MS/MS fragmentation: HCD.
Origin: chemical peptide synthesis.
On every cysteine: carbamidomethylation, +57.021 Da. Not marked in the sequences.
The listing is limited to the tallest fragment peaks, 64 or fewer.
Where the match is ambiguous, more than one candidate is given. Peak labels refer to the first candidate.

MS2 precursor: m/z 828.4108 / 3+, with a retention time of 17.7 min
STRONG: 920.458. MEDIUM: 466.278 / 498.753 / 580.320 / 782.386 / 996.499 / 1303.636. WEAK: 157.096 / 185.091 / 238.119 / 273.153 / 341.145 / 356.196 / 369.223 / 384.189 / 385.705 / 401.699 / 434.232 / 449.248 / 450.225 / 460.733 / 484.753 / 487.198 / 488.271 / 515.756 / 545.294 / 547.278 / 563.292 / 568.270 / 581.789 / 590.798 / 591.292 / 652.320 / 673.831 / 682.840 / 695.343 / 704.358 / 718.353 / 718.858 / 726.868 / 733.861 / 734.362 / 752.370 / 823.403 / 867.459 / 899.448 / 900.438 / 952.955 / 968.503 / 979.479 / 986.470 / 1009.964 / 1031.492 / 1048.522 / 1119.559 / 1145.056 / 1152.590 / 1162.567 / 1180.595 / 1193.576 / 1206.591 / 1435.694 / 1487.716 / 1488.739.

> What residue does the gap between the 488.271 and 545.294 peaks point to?
The gap is 57.023, which matches glycine (G), residue mass 57.021.

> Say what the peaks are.
- 369.22: y3
- 466.28: y4
- 580.32: y5
- 695.34: y6
- 752.37: y7
- 823.40: y8
- 920.46: y9
- 460.73: y9^2+
- 1048.52: y10
- 1119.56: y11
- 1206.59: y12
- 1303.64: y13
- 652.32: y13^2+
- 1487.72: y15
- 1145.06: y22^2+
- 1193.58: y23^2+
- 488.27: b4
- 545.29: b5
- 273.15: b5^2+
- 867.46: b8
- 434.23: b8^2+
- 996.50: b9
- 498.75: b9^2+
- 547.28: b10^2+
- 1180.60: b11
- 590.80: b11^2+
- 682.84: b13^2+
- 1435.69: b14
- 718.35: b14^2+
- 782.39: b15^2+
- 449.25: y4-NH3
- 563.29: y5-NH3
- 734.36: y7-H2O
- 1031.49: y10-NH3
- 515.76: y10-H2O^2+
- 979.48: b9-NH3
- 1162.57: b11-H2O
- 581.79: b11-H2O^2+
- 673.83: b13-H2O^2+
- 968.50: a9
- 1152.59: a11
- 157.10: int(PS-CO)
- 185.09: int(PS)
- 341.15: int(PAGD)
- 384.19: int(PSAQ)
- 568.27: int(PSPSAQ)
- 718.86: b14^2+ M+1

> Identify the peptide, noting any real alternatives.
1) PPHRGPPQEPSPSAQPAGDNPPPR (confidence 99%)

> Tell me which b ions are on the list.
b4, b5, b8, b9, b10, b11, b13, b14 and b15.

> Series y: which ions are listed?
y3, y4, y5, y6, y7, y8, y9, y10, y11, y12, y13, y15, y22 and y23.

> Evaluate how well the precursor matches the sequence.
The m/z calculates to 828.4107, so the error is +0.2 ppm.